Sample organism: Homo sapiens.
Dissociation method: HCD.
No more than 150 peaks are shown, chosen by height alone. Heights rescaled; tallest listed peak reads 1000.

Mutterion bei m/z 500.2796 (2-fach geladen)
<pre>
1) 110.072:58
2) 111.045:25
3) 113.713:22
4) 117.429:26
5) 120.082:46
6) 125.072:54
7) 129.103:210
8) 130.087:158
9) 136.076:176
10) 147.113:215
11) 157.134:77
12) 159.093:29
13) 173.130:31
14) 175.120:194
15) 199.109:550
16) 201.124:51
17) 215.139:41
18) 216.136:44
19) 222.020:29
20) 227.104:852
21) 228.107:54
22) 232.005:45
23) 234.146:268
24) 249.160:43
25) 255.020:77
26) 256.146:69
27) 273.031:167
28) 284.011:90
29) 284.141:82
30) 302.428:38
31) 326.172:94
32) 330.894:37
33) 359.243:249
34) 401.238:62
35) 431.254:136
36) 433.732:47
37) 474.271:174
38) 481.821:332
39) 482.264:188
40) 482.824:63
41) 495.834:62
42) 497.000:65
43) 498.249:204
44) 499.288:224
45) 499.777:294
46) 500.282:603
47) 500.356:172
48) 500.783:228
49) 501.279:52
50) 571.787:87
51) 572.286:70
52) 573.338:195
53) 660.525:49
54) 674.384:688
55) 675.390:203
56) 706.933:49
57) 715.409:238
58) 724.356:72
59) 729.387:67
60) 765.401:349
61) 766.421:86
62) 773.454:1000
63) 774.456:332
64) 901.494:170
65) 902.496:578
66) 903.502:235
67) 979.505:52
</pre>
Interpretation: PEVTVDALR - firm, 99%
Calculated mass: 998.5397 Da | Precursor error: +5.0 ppm | Bond coverage: 7 of 8 | Observed mass: 998.545 Da | Residues the ladder does not order: A7-L8
Assignments: 175.120 -> y1+, 359.243 -> y3+, 474.271 -> y4+, 573.338 -> y5+, 674.384 -> y6+, 773.454 -> y7+, 902.496 -> y8+, 227.104 -> b2+, 326.172 -> b3+, 199.109 -> a2+, 500.282 -> parent++, 173.130 -> internal-VT-CO, 201.124 -> internal-VT, 228.107 -> b2+ M+1, 500.783 -> parent++ M+1, 675.390 -> y6+ M+1, 774.456 -> y7+ M+1, 903.502 -> y8+ M+1